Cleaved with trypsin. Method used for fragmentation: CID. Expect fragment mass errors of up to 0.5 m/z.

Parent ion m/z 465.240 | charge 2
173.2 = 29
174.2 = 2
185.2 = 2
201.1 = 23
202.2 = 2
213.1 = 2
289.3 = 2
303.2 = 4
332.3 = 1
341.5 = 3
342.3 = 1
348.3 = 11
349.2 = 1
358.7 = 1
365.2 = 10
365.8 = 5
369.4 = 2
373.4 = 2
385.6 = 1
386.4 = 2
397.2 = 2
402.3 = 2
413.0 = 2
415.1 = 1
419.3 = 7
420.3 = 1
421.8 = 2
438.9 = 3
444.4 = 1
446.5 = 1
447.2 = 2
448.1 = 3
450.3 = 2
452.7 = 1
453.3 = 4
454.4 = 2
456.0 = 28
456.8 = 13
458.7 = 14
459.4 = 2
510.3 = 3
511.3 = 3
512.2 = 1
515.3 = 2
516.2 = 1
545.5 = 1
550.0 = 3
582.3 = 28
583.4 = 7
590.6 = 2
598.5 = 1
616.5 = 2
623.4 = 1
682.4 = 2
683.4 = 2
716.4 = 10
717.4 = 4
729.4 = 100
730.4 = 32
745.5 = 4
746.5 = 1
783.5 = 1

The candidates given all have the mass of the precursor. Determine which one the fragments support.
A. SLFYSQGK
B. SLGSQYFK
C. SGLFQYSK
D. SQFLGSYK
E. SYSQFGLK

A, namely SLFYSQGK. How many b and y ions match? 11 for A, 6 for B, 3 for C, 4 for D and 2 for E.

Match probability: 0.99
Assignments:
173.2,a2
201.1,b2
348.3,b3
365.2,y6^2
402.3,y4-NH3
419.3,y4
420.3,y4 M+1
421.8,y7^2
511.3,b4
512.2,b4 M+1
582.3,y5
583.4,y5 M+1
729.4,y6
730.4,y6 M+1